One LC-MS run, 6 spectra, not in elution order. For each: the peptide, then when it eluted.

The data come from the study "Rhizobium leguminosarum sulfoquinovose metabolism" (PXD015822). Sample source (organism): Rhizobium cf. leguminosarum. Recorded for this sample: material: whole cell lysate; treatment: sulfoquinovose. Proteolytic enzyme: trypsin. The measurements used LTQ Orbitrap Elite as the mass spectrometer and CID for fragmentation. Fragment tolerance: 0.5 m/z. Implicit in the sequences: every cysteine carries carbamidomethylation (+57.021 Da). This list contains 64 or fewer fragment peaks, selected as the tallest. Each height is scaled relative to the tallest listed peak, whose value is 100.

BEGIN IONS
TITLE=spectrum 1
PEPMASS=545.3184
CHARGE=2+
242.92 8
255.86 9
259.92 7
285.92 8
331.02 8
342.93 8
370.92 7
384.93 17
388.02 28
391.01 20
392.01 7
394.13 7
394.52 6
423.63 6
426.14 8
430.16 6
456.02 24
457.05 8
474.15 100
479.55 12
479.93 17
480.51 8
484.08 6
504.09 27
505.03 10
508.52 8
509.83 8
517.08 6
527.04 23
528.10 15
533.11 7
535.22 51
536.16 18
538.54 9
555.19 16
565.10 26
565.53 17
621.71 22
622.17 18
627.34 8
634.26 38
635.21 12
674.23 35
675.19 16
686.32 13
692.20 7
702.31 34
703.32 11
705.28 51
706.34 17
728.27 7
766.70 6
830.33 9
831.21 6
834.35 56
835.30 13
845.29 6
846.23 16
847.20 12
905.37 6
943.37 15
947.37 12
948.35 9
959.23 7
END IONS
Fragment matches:
y2 +LK 259.92
y3 +A 331.02
y4 +G 388.02
y5 +F 535.22
y6 +V 634.26
y7 +A 705.28
y8 +E 834.35
y9 +I 947.37
y9^2 474.15
y10^2 +A 509.83
b5 456.02
b6 +V 555.19
b7 +F 702.31
b9 +GA 830.33
b10 +L 943.37
b5 isotope 457.05
y6 isotope 635.21
b7 isotope 703.32
y7 isotope 706.34
b9 isotope 831.21
y8 isotope 835.30
y9 isotope 948.35
Peptide candidates:
1. AAIEAVFGALK, very high, 99%
Retention time: 75.9 min

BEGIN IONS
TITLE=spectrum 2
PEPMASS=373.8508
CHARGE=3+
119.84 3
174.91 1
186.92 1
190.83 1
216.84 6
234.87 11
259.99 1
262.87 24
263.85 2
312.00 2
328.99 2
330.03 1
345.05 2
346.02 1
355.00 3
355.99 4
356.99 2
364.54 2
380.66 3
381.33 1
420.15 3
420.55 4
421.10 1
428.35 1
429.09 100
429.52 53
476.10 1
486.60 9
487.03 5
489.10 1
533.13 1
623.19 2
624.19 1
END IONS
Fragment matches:
y3 +AVR 345.05
y4 +M 476.10
y5 +F 623.19
y5^2 312.00
y6^2 +H 380.66
y7^2 +P 429.09
y8^2 +D 486.60
b2 +FD 262.87
a2 234.87
Peptide candidates:
1. FDPHFMAVR, very high, 99%
Retention time: 46.5 min

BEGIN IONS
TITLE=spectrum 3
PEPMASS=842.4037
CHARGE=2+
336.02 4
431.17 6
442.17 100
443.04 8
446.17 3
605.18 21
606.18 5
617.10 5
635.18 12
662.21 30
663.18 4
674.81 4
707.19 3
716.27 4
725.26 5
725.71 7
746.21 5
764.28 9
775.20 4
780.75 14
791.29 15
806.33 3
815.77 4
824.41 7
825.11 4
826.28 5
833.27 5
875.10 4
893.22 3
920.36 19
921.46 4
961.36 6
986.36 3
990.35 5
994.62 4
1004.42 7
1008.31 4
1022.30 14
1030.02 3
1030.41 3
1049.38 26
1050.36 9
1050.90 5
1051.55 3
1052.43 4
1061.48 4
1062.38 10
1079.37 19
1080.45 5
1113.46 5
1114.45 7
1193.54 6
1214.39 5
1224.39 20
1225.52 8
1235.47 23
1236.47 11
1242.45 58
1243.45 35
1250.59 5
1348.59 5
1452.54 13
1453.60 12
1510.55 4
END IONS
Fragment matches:
y4 442.17
y5 +Y 605.18
y6 +G 662.21
y7 +E 791.29
y8 +E 920.36
y9 +E 1049.38
y10 +W 1235.47
y11 +L 1348.59
y11^2 674.81
y12^2 +T 725.26
b3 +AYT 336.02
b5 +LW 635.18
b6 +E 764.28
b7 +E 893.22
b8 +E 1022.30
b9 +G 1079.37
b10 +Y 1242.45
b12 +PI 1452.54
b4-18 431.17
b6-18 746.21
b8-18 1004.42
b9-18 1061.48
b9-17 1062.38
b10-18 1224.39
a10 1214.39
precursor-18^2 833.27
y4 isotope 443.04
y5 isotope 606.18
y6 isotope 663.18
y8 isotope 921.46
y9 isotope 1050.36
b9 isotope 1080.45
b10-18 isotope 1225.52
y10 isotope 1236.47
b10 isotope 1243.45
b12 isotope 1453.60
Peptide candidates:
1. AYTLWEEEGYPIGR, very high, 99%
Retention time: 75.9 min

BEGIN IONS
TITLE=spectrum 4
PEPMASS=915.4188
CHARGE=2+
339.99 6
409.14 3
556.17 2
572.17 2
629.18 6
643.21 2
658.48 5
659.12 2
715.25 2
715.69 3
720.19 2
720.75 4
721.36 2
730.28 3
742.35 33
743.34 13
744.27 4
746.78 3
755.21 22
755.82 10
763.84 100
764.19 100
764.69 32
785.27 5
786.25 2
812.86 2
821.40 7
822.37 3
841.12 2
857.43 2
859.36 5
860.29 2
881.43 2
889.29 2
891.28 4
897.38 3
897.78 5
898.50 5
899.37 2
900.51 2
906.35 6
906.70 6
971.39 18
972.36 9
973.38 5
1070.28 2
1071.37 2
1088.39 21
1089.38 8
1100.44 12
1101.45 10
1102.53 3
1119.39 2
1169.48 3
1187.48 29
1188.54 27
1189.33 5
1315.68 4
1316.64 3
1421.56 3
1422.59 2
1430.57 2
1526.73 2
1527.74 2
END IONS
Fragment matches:
y3 +FSR 409.14
y5 +GY 629.18
y6 +L 742.35
y7 +D 857.43
y9 +GG 971.39
y10 +E 1100.44
y11 +S 1187.48
y12 +K 1315.68
y12^2 658.48
y13^2 +N 715.25
y14^2 +P 763.84
y15^2 +D 821.40
b6 643.21
b7 +S 730.28
b8 +E 859.36
b10 +GG 973.38
b11 +D 1088.39
b14 +LGY 1421.56
y8-17 897.38
y11-18 1169.48
b11-17 1071.37
precursor-18^2 906.35
y6 isotope 743.34
b8 isotope 860.29
y9 isotope 972.36
b11 isotope 1089.38
y10 isotope 1101.45
y12 isotope 1316.64
b14 isotope 1422.59
Peptide candidates:
1. STDPNKSEGGDLGYFSR, very high, 99%
Retention time: 36.2 min

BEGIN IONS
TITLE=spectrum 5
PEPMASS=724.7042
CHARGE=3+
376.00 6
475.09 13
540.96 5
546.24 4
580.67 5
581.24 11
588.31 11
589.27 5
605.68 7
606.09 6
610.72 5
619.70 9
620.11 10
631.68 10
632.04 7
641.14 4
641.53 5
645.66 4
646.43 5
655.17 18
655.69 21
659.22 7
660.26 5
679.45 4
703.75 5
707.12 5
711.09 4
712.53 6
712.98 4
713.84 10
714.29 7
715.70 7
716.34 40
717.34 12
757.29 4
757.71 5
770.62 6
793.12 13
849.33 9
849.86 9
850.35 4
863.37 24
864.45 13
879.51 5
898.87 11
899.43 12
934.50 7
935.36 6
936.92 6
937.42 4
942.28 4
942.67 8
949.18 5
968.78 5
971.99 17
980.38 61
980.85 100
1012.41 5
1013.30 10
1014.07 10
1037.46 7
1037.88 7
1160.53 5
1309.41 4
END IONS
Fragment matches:
y5 475.09
y6 +L 588.31
y8 +GA 716.34
y9 +F 863.37
y10 +A 934.50
y12 +PE 1160.53
y12^2 581.24
y14^2 +HE 713.84
y17^2 +M[Oxidation]AI 879.51
y18^2 +D 936.92
y19^2 +S 980.85
b9 1012.41
b11^2 +PE 620.11
b12^2 +A 655.69
b14^2 +FG 757.29
b15^2 +A 793.12
b16^2 +L 849.33
b17^2 +V 899.43
b20^2 +SAA 1013.30
b11-18^2 610.72
y6 isotope 589.27
y8 isotope 717.34
y9 isotope 864.45
Peptide candidates:
1. VLSDM[Oxidation]AIHEPEAFGALVSAAK, very high, 99%
Retention time: 74.2 min

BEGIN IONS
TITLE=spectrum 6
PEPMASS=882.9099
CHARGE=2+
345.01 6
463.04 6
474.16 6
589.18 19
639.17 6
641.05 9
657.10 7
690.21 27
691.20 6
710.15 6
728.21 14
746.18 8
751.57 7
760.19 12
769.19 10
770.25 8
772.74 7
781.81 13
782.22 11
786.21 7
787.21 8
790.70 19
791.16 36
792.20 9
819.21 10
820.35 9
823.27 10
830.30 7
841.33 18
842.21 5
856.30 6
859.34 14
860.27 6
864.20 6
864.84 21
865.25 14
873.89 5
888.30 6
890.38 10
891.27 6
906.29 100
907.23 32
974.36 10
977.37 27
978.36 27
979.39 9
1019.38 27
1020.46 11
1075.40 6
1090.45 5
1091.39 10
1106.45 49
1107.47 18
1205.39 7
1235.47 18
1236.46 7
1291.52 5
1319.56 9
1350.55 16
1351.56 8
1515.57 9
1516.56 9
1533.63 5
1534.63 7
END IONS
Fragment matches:
y3 +IGR 345.01
y4 +E 474.16
y5 +D 589.18
y6 +T 690.21
y7 +T 791.16
y8 +D 906.29
y9 +I 1019.38
y10 +S 1106.45
y11 +E 1235.47
y12 +D 1350.55
y14^2 +TE 790.70
b7 746.18
b8 +I 859.34
b9 +D 974.36
b10 +T 1075.40
b12 +TD 1291.52
b14 +EI 1533.63
y8-18 888.30
y14-18^2 781.81
b6-18 641.05
b7-18 728.21
b8-18 841.33
b14-18 1515.57
precursor-18^2 873.89
y6 isotope 691.20
y7 isotope 792.20
b8-18 isotope 842.21
b8 isotope 860.27
y8 isotope 907.23
y9 isotope 1020.46
y10 isotope 1107.47
y11 isotope 1236.46
y12 isotope 1351.56
b14-18 isotope 1516.56
Peptide candidates:
1. LATEDESIDTTDEIGR, very high, 99%
Retention time: 47.3 min